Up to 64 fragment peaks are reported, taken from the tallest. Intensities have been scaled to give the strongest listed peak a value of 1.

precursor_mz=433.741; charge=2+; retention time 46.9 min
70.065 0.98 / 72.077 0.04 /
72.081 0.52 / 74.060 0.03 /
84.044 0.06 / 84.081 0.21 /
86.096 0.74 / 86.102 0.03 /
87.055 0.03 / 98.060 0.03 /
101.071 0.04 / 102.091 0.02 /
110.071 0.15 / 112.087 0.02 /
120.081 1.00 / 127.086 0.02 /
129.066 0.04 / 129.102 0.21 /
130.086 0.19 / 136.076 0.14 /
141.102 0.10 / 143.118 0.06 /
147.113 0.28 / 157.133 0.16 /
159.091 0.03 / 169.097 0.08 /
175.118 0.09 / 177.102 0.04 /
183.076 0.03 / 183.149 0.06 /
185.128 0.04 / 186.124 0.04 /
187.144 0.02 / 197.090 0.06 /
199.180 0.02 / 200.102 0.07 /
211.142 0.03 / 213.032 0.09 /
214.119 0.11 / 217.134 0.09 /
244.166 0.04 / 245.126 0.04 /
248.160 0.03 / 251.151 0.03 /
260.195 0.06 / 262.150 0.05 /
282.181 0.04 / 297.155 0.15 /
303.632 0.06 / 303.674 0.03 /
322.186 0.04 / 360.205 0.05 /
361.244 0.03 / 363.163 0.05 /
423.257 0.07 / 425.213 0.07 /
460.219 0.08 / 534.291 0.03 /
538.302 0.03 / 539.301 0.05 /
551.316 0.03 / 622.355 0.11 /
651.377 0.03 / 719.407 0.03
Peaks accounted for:
| m/z | ion |
|---|---|
| 147.113 | y1 +K |
| 260.195 | y2 +L |
| 423.257 | y3 +Y |
| 551.316 | y4 +Q |
| 622.355 | y5 +A |
| 719.407 | y6 +P |
| 360.205 | y6^2 |
| 245.126 | b2 +FP |
| 129.102 | y1-H2O |
| 130.086 | y1-NH3 |
| 534.291 | y4-NH3 |
| 217.134 | a2 |
| 141.102 | int PA-CO |
| 169.097 | int PA |
| 200.102 | int AQ |
| 297.155 | int PAQ |
| 363.163 | int AQY |
| 460.219 | int PAQY |
| 70.065 | imm(P) |
| 84.044 | imm(Q-NH3) |
| 84.081 | imm(K-NH3) |
| 86.096 | imm(L/I) |
| 101.071 | imm(Q) |
| 120.081 | imm(F) |
| 136.076 | imm(Y) |
Peptide matches:
1) FPAQYLK [0.99]
Mods: none | Calculated monoisotopic mass: 865.4698 Da | Share of listed intensity explained: 68% | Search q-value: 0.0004 | Source protein: Superkiller complex protein 2 (SKIC2, Q15477) | Protein positions: 1020-1026 | Species: Homo sapiens

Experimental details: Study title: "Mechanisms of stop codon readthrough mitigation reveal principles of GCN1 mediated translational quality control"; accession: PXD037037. The study's record names Caenorhabditis elegans and Homo sapiens. The sample was digested using trypsin. The peptide ions were fragmented by HCD; the mass spectrometer was Q Exactive HF.